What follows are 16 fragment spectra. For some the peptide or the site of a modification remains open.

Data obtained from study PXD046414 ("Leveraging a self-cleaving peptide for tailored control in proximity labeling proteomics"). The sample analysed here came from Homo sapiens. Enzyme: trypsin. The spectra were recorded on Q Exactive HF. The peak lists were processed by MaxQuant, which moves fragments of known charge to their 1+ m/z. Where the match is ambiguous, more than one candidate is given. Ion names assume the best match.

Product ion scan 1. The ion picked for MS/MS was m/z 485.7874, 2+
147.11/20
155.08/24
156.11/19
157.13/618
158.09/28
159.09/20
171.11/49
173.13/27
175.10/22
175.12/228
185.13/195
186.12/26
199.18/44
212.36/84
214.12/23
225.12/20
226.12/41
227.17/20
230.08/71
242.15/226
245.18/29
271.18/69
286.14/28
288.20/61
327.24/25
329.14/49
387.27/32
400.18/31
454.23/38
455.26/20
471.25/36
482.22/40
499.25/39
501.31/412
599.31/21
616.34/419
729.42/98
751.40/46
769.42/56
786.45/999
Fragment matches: 175.12 y1 +R, 288.20 y2 +L, 387.27 y3 +V, 501.31 y4 +N, 616.34 y5 +D, 729.42 y6 +I, 786.45 y7 +G, 185.13 b2 +AL, 242.15 b3 +G, 158.09 y1-NH3, 271.18 y2-NH3, 599.31 y5-NH3, 769.42 y7-NH3, 157.13 a2, 171.11 int LG, 186.12 int NV-CO, 214.12 int NV, 230.08 int DN, 286.14 int GID, 329.14 int DNV, 400.18 int GIDN
Candidates, best first: {"ALGIDNVLR": 0.99}
Theoretical neutral mass: 969.5607 Da
Precursor mass error: -0.5 ppm
Taxon: Homo sapiens

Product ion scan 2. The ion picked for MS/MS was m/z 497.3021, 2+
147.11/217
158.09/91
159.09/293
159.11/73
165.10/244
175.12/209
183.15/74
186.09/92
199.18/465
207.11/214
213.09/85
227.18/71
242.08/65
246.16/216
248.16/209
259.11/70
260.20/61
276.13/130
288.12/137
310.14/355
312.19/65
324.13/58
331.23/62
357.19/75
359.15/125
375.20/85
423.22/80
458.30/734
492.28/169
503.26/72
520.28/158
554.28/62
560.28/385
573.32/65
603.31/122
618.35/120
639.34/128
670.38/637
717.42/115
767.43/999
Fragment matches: 147.11 y1 +K, 248.16 y2 +T, 458.30 y4 +PI, 573.32 y5 +D, 670.38 y6 +P, 767.43 y7 +P, 227.18 b2 +II, 199.18 a2, 213.09 int PD, 310.14 int PPD, 312.19 int PIT, 423.22 int IPPD, 520.28 int PPDPI
Candidates, best first: {"IIPPDPITK": 0.99}
Theoretical neutral mass: 992.5906 Da
Precursor mass error: -1.0 ppm
Taxon: Homo sapiens

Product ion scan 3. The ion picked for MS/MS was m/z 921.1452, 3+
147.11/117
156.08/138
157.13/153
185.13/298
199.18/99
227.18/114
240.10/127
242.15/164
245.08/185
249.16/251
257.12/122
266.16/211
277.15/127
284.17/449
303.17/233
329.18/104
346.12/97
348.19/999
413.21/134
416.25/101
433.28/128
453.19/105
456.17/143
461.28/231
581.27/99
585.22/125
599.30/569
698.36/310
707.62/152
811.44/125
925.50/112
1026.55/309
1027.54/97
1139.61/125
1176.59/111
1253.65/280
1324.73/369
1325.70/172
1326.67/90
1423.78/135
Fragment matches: 147.11 y1 +K, 284.17 y2 +H, 413.21 y3 +E, 599.30 y4 +W, 698.36 y5 +V, 811.44 y6 +L, 925.50 y7 +N, 1026.55 y8 +T, 1139.61 y9 +L, 1253.65 y10 +N, 1423.78 y12 +VA, 185.13 b2 +LA, 348.19 b3 +Y, 461.28 b4 +L, 266.16 y2-H2O, 581.27 y4-H2O, 157.13 a2, 433.28 a4, 199.18 int LL-CO, 227.18 int LL, 242.15 int LQ, 245.08 int DE, 249.16 int YL-CO, 257.12 int QQ, 277.15 int YL, 329.18 int NLT, 346.12 int TDE, 453.19 int WEH
Candidates, best first: {"LAYLLQQTDEYVANLTNLVWEHK": 0.99}
Theoretical neutral mass: 2760.4123 Da
Precursor mass error: +0.5 ppm
Taxon: Homo sapiens

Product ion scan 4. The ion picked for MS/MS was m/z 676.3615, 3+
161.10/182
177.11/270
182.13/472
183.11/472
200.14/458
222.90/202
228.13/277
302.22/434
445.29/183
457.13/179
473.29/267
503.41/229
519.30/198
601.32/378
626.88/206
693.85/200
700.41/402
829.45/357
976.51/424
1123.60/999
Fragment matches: 976.51 y10, 200.14 b2 +KA, 182.13 b2-H2O, 183.11 b2-NH3, 177.11 b4-NH3++
Candidates, best first: {"KAVAWMRAHAGSTMPSVVK": 0.60}

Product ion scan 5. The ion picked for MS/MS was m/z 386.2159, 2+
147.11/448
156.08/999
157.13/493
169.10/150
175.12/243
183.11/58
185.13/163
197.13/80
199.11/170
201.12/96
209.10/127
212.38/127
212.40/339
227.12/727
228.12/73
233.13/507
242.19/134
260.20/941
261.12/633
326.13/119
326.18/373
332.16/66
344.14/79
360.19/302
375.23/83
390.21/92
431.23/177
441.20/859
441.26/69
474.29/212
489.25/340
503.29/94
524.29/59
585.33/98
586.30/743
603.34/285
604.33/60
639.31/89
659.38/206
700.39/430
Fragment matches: 147.11 y1 +K, 260.20 y2 +I, 375.23 y3 +D, 474.29 y4 +V, 603.34 y5 +E, 700.39 y6 +P, 169.10 b2 +AP, 242.19 y2-H2O, 585.33 y5-H2O, 326.13 int EVD-H2O, 344.14 int EVD, 441.20 int PEVD
Candidates, best first: {"APEVDIK": 0.99}
Theoretical neutral mass: 770.4174 Da
Precursor mass error: -0.2 ppm
Taxon: Homo sapiens

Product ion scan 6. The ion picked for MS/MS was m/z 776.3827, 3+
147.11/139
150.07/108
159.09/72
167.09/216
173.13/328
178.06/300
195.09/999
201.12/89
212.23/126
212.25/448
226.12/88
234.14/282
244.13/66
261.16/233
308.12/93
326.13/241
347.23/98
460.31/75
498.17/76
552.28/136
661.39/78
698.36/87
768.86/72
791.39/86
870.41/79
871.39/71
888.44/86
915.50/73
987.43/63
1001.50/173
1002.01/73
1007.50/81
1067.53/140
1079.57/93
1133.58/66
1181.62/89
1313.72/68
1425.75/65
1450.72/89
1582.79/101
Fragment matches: 147.11 y1 +K, 261.16 y2 +N, 552.28 y4 +YQ, 1425.75 y12, 915.50 y16++, 1001.50 y18++ +GD, 195.09 b2 +GH, 326.13 b3 +M, 498.17 b5 +GD, 888.44 b17++, 244.13 y2-NH3, 308.12 b3-H2O, 167.09 a2, 173.13 int SI-CO, 201.12 int SI
Candidates, best first: {"GHMGDFGSIHRPGIVVDYQNK": 0.90}
Theoretical neutral mass: 2326.1277 Da
Precursor mass error: -0.6 ppm
Taxon: Homo sapiens

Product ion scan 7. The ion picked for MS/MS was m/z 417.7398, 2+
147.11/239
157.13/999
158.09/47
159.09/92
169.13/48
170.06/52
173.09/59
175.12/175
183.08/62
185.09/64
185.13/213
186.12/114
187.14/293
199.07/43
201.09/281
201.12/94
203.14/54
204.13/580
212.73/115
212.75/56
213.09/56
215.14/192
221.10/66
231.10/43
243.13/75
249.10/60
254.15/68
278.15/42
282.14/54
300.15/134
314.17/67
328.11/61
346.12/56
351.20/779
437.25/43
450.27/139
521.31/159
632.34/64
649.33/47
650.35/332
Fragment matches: 147.11 y1 +K, 204.13 y2 +G, 351.20 y3 +F, 450.27 y4 +V, 521.31 y5 +A, 650.35 y6 +E, 185.13 b2 +AL, 314.17 b3 +E, 186.12 y2-H2O, 632.34 y6-H2O, 157.13 a2, 173.09 int EA-CO, 183.08 int EA-H2O, 201.09 int EA, 215.14 int LE-CO, 243.13 int LE, 282.14 int EAV-H2O, 300.15 int EAV
Candidates, best first: {"ALEAVFGK": 0.99}
Theoretical neutral mass: 833.4647 Da
Precursor mass error: +0.4 ppm
Taxon: Homo sapiens

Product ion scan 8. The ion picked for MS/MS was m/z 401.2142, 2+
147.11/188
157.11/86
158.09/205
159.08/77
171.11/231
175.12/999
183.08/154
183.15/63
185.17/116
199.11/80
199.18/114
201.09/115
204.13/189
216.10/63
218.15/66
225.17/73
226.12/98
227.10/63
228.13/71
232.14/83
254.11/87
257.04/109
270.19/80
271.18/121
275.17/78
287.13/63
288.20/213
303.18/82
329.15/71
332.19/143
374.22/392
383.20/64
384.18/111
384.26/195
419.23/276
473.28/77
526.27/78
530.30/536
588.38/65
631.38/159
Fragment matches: 175.12 y1 +R, 232.14 y2 +G, 303.18 y3 +A, 374.22 y4 +A, 473.28 y5 +V, 530.30 y6 +G, 201.09 b2 +[+42.0106]-AS, 329.15 b4 +AG, 157.11 y1-H2O, 158.09 y1-NH3, 183.08 b2-H2O, 254.11 b3-H2O, 159.08 int SA, 171.11 int VA, 216.10 int SAG, 228.13 int AGV
Candidates, best first: {"[+42.0106]-ASAGVAAGR": 0.99}
Theoretical neutral mass: 800.4141 Da
Precursor mass error: -0.3 ppm
Taxon: Homo sapiens

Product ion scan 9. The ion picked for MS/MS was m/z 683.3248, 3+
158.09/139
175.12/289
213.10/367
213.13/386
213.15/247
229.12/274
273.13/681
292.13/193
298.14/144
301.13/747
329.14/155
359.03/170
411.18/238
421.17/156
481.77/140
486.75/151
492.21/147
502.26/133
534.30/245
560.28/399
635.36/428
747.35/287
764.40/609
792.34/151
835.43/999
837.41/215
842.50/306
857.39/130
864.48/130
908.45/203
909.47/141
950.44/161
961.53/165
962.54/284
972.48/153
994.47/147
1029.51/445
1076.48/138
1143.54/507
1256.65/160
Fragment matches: 175.12 y1 +R, 534.30 y4 +PVY, 635.36 y5 +T, 764.40 y6 +E, 835.43 y7 +A, 972.48 y8 +H, 486.75 y8++, 1029.51 y9 +G, 1143.54 y10 +N, 1256.65 y11 +L, 301.13 b2 +HY, 792.34 b6, 1076.48 b9 +LNG, 158.09 y1-NH3, 411.18 b3-H2O, 273.13 a2, 292.13 int YQ, 329.14 int QEA, 421.17 int YQE, 492.21 int YQEA
Candidates, best first: {"HYQEAYLNGHAETPVYR": 0.99}
Theoretical neutral mass: 2046.9548 Da
Precursor mass error: -1.1 ppm
Taxon: Homo sapiens

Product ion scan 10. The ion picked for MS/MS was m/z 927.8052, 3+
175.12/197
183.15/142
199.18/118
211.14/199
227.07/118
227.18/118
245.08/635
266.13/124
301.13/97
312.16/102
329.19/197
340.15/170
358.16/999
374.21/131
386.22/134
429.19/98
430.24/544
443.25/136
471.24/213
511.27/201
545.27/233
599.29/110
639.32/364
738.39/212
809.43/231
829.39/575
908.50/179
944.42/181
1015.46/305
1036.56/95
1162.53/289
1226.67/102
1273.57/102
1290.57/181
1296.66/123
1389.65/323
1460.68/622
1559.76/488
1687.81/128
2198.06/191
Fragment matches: 175.12 y1 +R, 329.19 y3 +PG, 430.24 y4 +T, 545.27 y5 +D, 829.39 y7 +FH, 944.42 y8 +D, 1015.46 y9 +A, 1162.53 y10 +F, 1290.57 y11 +Q, 1389.65 y12 +V, 1460.68 y13 +A, 1559.76 y14 +V, 1687.81 y15 +Q, 2198.06 y19, 245.08 b2 +ED, 358.16 b3 +L, 471.24 b4 +L, 227.07 b2-H2O, 340.15 b3-H2O, 443.25 a4, 183.15 int LP-CO, 199.18 int LL-CO, 211.14 int LP, 227.18 int LL, 266.13 int HQ, 301.13 int YH, 374.21 int PIY, 639.32 int PIYHQ, 738.39 int PIYHQV
Candidates, best first: {"EDLLLPIYHQVAVQFADFHDTPGR": 0.99}
Theoretical neutral mass: 2780.3922 Da
Precursor mass error: +0.6 ppm
Taxon: Homo sapiens

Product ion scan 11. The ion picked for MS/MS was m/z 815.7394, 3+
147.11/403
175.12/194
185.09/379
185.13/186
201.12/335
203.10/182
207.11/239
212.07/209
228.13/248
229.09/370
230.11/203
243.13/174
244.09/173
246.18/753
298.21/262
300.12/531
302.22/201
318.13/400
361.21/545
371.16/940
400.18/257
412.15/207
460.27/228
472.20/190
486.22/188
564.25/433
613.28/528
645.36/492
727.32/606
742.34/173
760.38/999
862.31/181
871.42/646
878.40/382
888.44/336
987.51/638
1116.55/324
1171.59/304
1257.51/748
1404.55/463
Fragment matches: 147.11 y1 +K, 246.18 y2 +V, 361.21 y3 +D, 460.27 y4 +V, 645.36 y6 +GQ, 760.38 y7 +D, 888.44 y8 +Q, 987.51 y9 +V, 1116.55 y10 +E, 203.10 b2 +TT, 318.13 b3 +D, 871.42 y8-NH3, 185.09 b2-H2O, 300.12 b3-H2O, 201.12 int LS, 228.13 int VQ, 230.11 int QT, 243.13 int LE, 244.09 int QD, 371.16 int PSAD, 400.18 int VQDG, 472.20 int EVQD, 613.28 int PSADLE
Candidates, best first: {"TTDLSVQTPSADLEVQDGQVDVK": 0.99}
Theoretical neutral mass: 2444.1918 Da
Precursor mass error: +1.9 ppm
Taxon: Homo sapiens

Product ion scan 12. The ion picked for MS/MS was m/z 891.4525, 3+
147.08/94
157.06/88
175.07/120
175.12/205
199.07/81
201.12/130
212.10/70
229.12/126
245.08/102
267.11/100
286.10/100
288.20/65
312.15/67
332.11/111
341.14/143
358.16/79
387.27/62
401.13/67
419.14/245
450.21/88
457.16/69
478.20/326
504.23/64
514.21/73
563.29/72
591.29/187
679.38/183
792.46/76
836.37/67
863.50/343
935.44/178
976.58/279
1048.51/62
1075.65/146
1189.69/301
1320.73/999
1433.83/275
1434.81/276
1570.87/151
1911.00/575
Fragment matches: 175.12 y1 +R, 288.20 y2 +L, 387.27 y3 +V, 679.38 y5 +YE, 792.46 y6 +I, 863.50 y7 +A, 976.58 y8 +I, 1075.65 y9 +V, 1189.69 y10 +N, 1320.73 y11 +M, 1433.83 y12 +I, 1570.87 y13 +H, 1911.00 y16 +PNE, 175.07 b2 +SS, 419.14 b4 +ED, 157.06 b2-H2O, 286.10 b3-H2O, 401.13 b4-H2O, 514.21 b5-H2O, 147.08 a2, 201.12 int DL-CO, 212.10 int PN, 229.12 int DL, 245.08 int ED, 267.11 int EH, 332.11 int SED, 341.14 int PNE, 478.20 int PNEH, 591.29 int PNEHI
Candidates, best first: {"SSEDLMVPNEHIMNVIAIYEVLR": 0.99}
Theoretical neutral mass: 2671.3350 Da
Precursor mass error: +0.3 ppm
Taxon: Homo sapiens

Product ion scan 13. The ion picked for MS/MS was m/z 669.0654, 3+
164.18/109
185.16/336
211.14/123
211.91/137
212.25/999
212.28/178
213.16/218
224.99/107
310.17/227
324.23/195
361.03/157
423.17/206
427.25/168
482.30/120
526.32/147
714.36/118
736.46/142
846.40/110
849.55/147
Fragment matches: 310.17 y2 +YK, 213.16 b2 +VL, 526.32 b5 +AEL, 736.46 b7 +PI, 849.55 b8 +I, 185.16 a2, 324.23 int LPI, 427.25 int LAEL
Candidates, best first: {"VLAELPIIVVLMYQLYK": 0.90}
Theoretical neutral mass: 2004.1733 Da
Precursor mass error: +0.5 ppm
Taxon: Homo sapiens

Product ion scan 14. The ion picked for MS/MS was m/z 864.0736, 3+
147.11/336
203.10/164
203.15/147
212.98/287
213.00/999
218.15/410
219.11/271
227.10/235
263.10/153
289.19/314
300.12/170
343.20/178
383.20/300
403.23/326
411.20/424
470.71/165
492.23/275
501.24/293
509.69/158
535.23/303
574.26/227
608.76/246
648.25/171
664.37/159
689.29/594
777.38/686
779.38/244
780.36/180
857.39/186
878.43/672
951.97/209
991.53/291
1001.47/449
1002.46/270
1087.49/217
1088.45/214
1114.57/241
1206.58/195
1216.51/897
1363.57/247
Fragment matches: 147.11 y1 +K, 218.15 y2 +A, 289.19 y3 +A, 777.38 y7, 1001.47 y9 +HS, 501.24 y9++, 203.10 b2 +TT, 411.20 b4 +AH, 574.26 b5 +Y, 689.29 b6 +D, 857.39 b8 +PA, 1216.51 b11 +TEE, 608.76 b11++, 1363.57 b12 +F, 492.23 y9-H2O++, 470.71 b9-H2O++, 535.23 b10-H2O++, 383.20 a4, 263.10 int DF, 300.12 int SPD
Candidates, best first: {"TTAHYDPATEEFIIHSPDFEAAK": 0.99}
Theoretical neutral mass: 2589.2023 Da
Precursor mass error: -1.3 ppm
Taxon: Homo sapiens

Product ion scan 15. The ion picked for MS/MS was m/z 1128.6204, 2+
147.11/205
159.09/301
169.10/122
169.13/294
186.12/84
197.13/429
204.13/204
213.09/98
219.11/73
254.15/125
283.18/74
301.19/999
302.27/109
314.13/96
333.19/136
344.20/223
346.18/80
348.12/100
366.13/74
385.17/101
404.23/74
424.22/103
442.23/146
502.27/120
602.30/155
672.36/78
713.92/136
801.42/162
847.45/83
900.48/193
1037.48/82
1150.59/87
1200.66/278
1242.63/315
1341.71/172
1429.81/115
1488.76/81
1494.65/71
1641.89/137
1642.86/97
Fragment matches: 147.11 y1 +K, 204.13 y2 +G, 301.19 y3 +P, 1200.66 y12, 1429.81 y14 +TK, 1641.89 y16 +PD, 186.12 y2-H2O, 283.18 y3-H2O, 254.15 b3-H2O, 314.13 int PDT, 344.20 int PVF, 442.23 int PDTK, 502.27 int PYGAL
Candidates, best first: {"ASIPVFPDTKPYGALGLEVPGK": 0.90}
Theoretical neutral mass: 2255.2202 Da
Precursor mass error: +2.7 ppm
Taxon: Homo sapiens

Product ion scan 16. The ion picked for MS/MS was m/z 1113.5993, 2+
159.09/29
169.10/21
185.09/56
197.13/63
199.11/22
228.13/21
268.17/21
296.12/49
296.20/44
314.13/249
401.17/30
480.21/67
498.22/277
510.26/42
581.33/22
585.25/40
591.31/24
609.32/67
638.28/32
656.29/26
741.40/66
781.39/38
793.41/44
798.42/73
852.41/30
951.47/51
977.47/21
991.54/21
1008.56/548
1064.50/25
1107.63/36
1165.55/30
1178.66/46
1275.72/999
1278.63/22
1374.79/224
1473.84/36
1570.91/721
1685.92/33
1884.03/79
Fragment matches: 741.40 y7, 798.42 y8 +G, 1008.56 y10 +PI, 1107.63 y11 +V, 1178.66 y12 +A, 1275.72 y13 +P, 1374.79 y14 +V, 1473.84 y15 +V, 1570.91 y16 +P, 1685.92 y17 +D, 1884.03 y19 +PT, 656.29 b7, 852.41 b9 +PV, 951.47 b10 +V, 781.39 y8-NH3, 991.54 y10-NH3, 581.33 y12-NH3++, 638.28 b7-H2O, 228.13 a3, 169.10 int PA, 185.09 int SP, 197.13 int PV, 199.11 int PT, 268.17 int VPA, 296.12 int PTD-H2O, 296.20 int PVV, 314.13 int PTD, 401.17 int SPTD, 498.22 int PSPTD, 510.26 int PTDPV, 609.32 int PTDPVV
Candidates, best first: {"ASPSPTDPVVPAVPIGPPPAGFR": 0.99}
Theoretical neutral mass: 2225.1845 Da
Precursor mass error: -0.2 ppm
Taxon: Homo sapiens